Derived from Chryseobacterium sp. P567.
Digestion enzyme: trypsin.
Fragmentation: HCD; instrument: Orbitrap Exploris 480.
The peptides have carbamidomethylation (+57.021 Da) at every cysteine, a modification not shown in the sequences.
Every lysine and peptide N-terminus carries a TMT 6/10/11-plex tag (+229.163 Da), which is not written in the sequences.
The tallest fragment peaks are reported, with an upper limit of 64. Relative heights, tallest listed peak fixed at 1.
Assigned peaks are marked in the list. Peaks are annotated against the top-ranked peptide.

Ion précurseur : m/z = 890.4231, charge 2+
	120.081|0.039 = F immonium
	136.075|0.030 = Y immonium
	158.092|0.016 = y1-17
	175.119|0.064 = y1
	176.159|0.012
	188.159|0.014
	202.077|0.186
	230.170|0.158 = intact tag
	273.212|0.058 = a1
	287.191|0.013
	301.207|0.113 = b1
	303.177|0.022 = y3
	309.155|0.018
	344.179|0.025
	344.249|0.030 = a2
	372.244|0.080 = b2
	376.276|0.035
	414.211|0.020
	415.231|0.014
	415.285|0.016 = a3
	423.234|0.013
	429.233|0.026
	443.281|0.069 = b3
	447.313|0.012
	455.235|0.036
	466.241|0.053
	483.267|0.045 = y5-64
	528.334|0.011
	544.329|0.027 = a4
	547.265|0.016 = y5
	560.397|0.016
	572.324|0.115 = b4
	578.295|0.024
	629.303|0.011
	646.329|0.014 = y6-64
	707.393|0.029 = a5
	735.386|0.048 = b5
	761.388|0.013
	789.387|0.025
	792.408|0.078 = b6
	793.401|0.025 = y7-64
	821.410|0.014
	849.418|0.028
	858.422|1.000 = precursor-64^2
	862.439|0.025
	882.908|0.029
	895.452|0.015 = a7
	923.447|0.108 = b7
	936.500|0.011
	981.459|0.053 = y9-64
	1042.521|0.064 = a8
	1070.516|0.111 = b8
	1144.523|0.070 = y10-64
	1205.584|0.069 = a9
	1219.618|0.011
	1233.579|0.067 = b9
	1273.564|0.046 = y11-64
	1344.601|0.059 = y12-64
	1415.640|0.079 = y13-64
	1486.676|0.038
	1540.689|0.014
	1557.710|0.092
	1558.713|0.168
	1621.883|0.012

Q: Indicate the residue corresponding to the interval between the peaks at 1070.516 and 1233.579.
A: Spacing 163.063 -> tyrosine (Y), residue mass 163.063.

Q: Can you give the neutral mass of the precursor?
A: 1778.832 Da, calculated as (m/z − 1.00728) × 2.

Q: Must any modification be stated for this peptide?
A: Yes - oxidation on M11.

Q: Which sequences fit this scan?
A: AAAEYGMFYPM(ox)GAR
Assignment confidence: strong
Lower-ranked matches: nothing close